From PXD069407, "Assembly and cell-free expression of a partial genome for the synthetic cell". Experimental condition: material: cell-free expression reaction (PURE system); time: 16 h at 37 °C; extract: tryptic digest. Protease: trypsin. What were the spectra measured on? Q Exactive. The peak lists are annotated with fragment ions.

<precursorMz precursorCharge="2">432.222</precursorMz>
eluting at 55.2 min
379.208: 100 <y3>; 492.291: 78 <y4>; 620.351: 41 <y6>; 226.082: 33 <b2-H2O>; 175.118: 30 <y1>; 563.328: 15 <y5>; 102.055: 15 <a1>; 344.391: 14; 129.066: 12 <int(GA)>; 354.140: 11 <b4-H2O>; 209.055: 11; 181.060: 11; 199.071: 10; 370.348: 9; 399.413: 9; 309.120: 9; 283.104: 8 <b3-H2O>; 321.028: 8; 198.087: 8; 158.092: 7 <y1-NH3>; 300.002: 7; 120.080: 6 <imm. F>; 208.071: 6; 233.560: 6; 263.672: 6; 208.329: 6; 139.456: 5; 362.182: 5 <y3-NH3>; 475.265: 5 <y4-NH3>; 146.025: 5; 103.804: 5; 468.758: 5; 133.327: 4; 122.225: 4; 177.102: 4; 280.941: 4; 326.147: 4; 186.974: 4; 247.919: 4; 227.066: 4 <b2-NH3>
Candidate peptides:
1. ENGALGFR	0.99
Modifications: none
Elemental formula: C37H58N12O12
Monoisotopic mass: 862.4297 Da
Matched intensity: 69%
Bond coverage: 5 of 7
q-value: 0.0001
Neutral mass: 862.429 Da